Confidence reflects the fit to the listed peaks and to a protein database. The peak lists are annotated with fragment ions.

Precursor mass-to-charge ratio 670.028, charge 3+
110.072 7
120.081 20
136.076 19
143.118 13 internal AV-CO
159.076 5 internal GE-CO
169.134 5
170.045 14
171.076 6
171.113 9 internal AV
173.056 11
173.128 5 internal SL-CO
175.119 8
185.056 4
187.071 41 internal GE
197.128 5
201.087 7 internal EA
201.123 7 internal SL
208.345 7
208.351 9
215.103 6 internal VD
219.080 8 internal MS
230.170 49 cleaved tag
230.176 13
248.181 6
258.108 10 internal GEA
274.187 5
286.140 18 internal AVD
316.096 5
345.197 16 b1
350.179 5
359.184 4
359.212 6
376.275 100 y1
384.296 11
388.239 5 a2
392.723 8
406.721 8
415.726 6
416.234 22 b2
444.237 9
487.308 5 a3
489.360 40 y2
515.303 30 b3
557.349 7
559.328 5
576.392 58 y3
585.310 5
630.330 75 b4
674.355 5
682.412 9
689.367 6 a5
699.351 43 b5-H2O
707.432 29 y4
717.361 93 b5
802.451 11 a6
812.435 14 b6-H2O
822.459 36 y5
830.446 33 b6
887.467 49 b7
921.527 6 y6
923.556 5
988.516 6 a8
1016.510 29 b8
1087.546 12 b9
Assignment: (tmt)-DAVDSLGEAVDMSIK(tmt), 0.99
Elemental formula: C80[13C]8H148N18[15N]2O30S; Calculated mass: 2007.0600 Da; Explained intensity: 79%; Bond coverage: 14 of 14; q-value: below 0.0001

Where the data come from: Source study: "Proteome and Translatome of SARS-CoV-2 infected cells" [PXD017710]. Sample: Homo sapiens. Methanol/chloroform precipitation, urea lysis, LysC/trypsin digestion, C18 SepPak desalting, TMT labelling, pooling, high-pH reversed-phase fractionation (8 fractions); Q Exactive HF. Experimental condition: run type: fraction series; material: cells; fraction: 3. For digestion, trypsin was used. Acquired on Q Exactive HF with HCD.